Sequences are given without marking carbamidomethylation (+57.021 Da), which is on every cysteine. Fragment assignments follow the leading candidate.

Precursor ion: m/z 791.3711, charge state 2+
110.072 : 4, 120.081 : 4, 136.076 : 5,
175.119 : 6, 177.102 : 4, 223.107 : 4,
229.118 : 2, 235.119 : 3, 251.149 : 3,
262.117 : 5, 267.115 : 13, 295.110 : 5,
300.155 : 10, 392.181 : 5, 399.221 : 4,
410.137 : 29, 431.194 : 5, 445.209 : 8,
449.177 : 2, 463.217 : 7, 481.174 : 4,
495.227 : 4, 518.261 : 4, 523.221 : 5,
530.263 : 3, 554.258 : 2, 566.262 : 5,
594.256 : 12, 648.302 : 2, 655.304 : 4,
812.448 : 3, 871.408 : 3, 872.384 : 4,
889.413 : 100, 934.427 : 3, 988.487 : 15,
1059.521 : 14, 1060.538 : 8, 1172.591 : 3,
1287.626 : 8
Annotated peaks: 175.12 [y1] | 554.26 [y4] | 655.30 [y5] | 889.41 [y7] | 445.21 [y7^2] | 988.49 [y8] | 1059.52 [y9] | 530.26 [y9^2] | 1172.59 [y10] | 1287.63 [y11] | 295.11 [b2] | 410.14 [b3] | 523.22 [b4] | 594.26 [b5] | 871.41 [y7-H2O] | 872.38 [y7-NH3] | 267.12 [a2] | 495.23 [a4] | 566.26 [a5] | 229.12 [int(DL)] | 235.12 [int(PH)] | 300.16 [int(DLA)] | 392.18 [int(YDL)] | 399.22 [int(DLAV)] | 463.22 [int(YDLA)] | 110.07 [immonium H] | 136.08 [immonium Y]
First choice: MYDLAVPHTSYER, 99%
Mods: none
Chemical formula: C70H104N18O22S
Theoretical neutral mass: 1580.7293 Da
Mass error: -1.1 ppm
Stretches of unproven order: M1-Y2, P7-H8, S10-E12

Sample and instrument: The origin of the sample is Homo sapiens. Conditions of this sample: strain: K562; treatment: none (nuclear proteome); extract: nuclear extract, FASP digest; method: label-free, SAX fractionation; fraction: SAX pH 6. MS/MS fragmentation: HCD.